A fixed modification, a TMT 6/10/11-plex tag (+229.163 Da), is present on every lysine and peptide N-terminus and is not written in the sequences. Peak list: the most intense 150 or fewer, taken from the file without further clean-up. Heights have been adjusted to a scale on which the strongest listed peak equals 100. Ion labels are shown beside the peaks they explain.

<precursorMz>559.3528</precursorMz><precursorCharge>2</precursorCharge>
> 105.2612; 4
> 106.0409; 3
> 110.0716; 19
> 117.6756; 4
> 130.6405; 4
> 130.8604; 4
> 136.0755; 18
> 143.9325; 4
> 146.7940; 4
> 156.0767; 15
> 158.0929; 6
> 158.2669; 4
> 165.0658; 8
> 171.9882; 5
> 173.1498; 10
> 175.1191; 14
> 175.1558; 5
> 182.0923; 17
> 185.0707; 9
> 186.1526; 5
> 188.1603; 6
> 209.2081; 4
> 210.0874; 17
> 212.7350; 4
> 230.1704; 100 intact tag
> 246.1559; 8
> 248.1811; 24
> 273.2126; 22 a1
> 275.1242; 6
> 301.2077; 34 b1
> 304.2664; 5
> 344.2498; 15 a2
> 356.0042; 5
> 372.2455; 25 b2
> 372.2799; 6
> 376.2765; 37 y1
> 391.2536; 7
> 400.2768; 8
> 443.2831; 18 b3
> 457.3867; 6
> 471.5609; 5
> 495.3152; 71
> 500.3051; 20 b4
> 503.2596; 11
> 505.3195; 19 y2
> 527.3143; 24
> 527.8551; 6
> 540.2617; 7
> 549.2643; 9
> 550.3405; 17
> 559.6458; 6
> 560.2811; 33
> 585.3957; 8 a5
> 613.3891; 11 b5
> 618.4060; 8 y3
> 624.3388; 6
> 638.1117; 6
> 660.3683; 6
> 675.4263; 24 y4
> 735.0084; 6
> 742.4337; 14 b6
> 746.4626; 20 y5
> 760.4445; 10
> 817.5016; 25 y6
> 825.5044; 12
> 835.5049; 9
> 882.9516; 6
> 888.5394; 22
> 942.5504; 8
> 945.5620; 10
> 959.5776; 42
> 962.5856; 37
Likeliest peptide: AAAGIEK (confidence 99%)
Molecular formula: C44[13C]8H90N10[15N]2O14; Monoisotopic mass: 1116.6909 Da; Share of listed intensity explained: 39%; Cleavages seen: 6 of 6; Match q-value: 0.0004

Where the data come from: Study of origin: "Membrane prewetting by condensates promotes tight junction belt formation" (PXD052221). Taxonomy: Canis lupus familiaris. Sample conditions: strain: MDCK-II. The sample was digested using trypsin. Spectrometer: Orbitrap Fusion Lumos.